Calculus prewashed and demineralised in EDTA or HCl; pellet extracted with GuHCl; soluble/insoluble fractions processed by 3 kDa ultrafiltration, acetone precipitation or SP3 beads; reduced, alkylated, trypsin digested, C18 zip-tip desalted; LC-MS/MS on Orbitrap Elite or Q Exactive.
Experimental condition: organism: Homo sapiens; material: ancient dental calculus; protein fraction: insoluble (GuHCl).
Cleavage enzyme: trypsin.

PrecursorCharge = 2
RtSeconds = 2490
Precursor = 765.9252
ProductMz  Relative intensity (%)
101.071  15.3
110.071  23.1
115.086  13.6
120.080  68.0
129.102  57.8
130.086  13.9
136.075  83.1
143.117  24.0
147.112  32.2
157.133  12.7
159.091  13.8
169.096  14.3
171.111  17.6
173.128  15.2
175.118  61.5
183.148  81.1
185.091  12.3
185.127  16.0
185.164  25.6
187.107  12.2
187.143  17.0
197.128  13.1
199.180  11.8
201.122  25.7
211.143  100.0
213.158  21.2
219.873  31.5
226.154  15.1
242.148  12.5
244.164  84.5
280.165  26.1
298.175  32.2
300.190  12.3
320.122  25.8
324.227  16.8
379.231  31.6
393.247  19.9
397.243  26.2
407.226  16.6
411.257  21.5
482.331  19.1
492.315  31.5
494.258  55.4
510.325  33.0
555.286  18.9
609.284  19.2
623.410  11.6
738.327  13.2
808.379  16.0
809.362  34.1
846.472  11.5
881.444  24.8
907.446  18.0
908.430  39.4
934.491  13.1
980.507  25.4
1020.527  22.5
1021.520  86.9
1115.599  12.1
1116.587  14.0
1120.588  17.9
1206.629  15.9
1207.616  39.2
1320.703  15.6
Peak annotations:
147.112 y1 +K
244.164 y2 +P
407.226 y3 +Y
494.258 y4 +S
609.284 y5 +N(deam)
738.327 y6 +E
809.362 y7 +A
908.430 y8 +V
1021.520 y9 +I
1120.588 y10 +V
1207.616 y11 +S
1320.703 y12 +L
211.143 b2 +LP
324.227 b3 +L
411.257 b4 +S
510.325 b5 +V
623.410 b6 +I
129.102 y1-H2O
130.086 y1-NH3
226.154 y2-H2O
393.247 b4-H2O
492.315 b5-H2O
183.148 a2
482.331 a5
143.117 int VA-CO
169.096 int SV-H2O
171.111 int VA
173.128 int LS-CO
185.164 int VI-CO
187.107 int SV
201.122 int LS
213.158 int VI
280.165 int PLS-H2O
298.175 int PLS
300.190 int LSV
397.243 int PLSV
136.075 imm. Y
Candidate: LPLSVIVAEN(deam)SYPK (prob. 99%)
Modifications: deamidation on N10
Chemical formula: C71H115N15O22
Monoisotopic mass: 1529.8341 Da
Error: +1.1 ppm
Explained intensity: 68%
Bonds covered: 12 of 13
Neutral mass: 1529.836 Da